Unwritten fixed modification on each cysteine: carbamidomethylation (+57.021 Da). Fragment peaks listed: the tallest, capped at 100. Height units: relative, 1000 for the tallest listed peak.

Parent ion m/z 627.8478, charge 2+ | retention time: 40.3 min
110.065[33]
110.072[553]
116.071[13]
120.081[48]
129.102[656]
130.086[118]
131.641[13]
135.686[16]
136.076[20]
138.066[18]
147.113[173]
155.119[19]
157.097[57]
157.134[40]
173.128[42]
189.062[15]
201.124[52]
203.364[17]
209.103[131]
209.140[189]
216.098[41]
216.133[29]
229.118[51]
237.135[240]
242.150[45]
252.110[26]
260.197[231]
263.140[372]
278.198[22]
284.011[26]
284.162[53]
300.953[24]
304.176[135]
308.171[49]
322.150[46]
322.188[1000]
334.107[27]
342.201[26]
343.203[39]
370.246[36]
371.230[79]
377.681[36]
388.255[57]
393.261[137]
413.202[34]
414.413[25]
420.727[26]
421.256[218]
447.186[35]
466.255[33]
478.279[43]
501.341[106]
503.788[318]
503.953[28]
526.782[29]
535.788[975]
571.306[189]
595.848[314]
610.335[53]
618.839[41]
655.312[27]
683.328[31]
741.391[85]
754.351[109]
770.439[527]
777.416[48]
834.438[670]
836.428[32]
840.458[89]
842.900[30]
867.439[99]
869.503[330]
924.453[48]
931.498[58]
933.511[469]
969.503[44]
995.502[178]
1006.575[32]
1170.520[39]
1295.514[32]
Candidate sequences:
1) LAHVGM(ox)ELQLK (confidence 99%)
Modifications: oxidation on M6 | Chemical formula: C55H95N15O16S | Calculated mass: 1253.6802 Da | Precursor error: +0.7 ppm | Source protein: Scavenger receptor class A member 5 (SCARA5, Q6ZMJ2) | Protein positions: 264-274 | Precursor neutral mass: 1253.681 Da | Order not shown by the fragments: M6-E7
Marked peaks:
  322.19 b3
  535.79 y9++
  834.44 y7
  129.10 y1-H2O
  110.07 immonium H
  770.44 y7-CH4SO
  933.51 y8
  503.79 y9-CH4SO++
  595.85 parent-CH4SO++
  237.14 int HV
  260.20 y2
  421.26 b4
  571.31 y10++
  209.14 int HV-CO
  995.50 b9
  147.11 y1
  393.26 a4
  304.18 b3-H2O
  209.10 int AH
  130.09 y1-NH3
  754.35 b7
  501.34 y4
  867.44 b8
  371.23 y3-NH3
  931.50 b9-CH4SO
  157.10 int VG
  388.26 y3
  308.17 int AHV
  777.42 y6
  242.15 int LQ
  478.28 b5
  618.84 parent-H2O++
  157.13 a2
  370.25 y3-H2O
  377.68 b7++
  1006.58 y9-CH4SO
  526.78 y9-H2O++
  334.11 int GM(ox)E

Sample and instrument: The sample was taken from Homo sapiens. Enzymatic digestion was performed using trypsin. Fragmentation used: HCD.